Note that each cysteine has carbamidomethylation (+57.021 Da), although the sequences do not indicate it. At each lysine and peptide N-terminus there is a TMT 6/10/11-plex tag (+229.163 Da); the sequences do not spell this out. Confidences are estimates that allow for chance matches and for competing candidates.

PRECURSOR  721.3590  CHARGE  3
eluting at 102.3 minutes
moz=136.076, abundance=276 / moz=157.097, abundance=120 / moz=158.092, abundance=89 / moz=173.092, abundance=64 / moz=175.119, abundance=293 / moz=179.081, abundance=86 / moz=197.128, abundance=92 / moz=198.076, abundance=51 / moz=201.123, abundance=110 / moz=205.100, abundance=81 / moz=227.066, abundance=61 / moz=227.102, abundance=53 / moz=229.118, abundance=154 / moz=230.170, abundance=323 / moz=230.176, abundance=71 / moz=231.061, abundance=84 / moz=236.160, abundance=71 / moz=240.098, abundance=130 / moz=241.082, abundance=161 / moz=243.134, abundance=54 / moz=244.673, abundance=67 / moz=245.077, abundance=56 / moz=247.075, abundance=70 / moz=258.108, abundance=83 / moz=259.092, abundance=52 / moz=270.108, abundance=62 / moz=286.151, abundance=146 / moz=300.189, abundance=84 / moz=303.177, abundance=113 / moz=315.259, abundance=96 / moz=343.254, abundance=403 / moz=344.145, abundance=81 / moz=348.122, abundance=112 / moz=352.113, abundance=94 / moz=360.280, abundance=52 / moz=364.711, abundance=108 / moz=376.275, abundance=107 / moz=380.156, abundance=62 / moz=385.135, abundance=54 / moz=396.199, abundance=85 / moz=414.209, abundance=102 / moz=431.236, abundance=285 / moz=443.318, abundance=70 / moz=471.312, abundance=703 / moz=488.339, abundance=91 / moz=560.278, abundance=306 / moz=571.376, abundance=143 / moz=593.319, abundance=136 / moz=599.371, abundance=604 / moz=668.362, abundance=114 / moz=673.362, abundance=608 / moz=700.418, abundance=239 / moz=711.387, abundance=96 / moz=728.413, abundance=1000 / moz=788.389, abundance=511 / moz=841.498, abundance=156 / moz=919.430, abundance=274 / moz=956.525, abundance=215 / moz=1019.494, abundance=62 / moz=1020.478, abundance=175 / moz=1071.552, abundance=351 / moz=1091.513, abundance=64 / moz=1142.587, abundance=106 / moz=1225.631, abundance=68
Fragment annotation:
ion	m/z
y1 +R	175.119
y2 +Q	303.177
y3 +Q	431.236
y4 +E	560.278
y5 +L	673.362
y6 +D	788.389
y7 +M	919.430
y8 +T	1020.478
y9 +A	1091.513
b1 +L	343.254
b2 +Q	471.312
b3 +Q	599.371
b4 +E	728.413
b5 +L	841.498
b6 +D	956.525
b7 +D	1071.552
b8 +A	1142.587
y1-NH3	158.092
y2-NH3	286.151
y3-NH3	414.209
b4-NH3	711.387
b9-H2O	1225.631
a1	315.259
a2	443.318
a3	571.376
a4	700.418
internal AT	173.092
internal LD-CO	201.123
internal LD	229.118
internal DD	231.061
internal QE-H2O	240.098
internal EL	243.134
internal MD	247.075
internal QE	258.108
internal LDD	344.145
internal TMD	348.122
whole tag	230.170
ID: LQQELDDATMDLEQQR (confidence 99%)
Mods: only the fixed ones
Elemental formula: C86[13C]4H149N24[15N]O34S
Mass error: +1.3 ppm
Bonds covered: 15 of 15
Protein's organism: Homo sapiens
Precursor neutral mass: 2161.055 Da
Order not shown by the fragments: none

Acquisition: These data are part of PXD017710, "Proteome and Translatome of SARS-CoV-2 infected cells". Sample from Homo sapiens. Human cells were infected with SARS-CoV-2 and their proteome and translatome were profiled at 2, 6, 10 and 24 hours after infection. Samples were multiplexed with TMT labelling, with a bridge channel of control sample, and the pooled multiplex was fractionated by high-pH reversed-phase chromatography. Experimental condition: run type: fraction series; material: cells; fraction: 1. Peptides were generated by digestion with trypsin. Instrument: Q Exactive HF, HCD.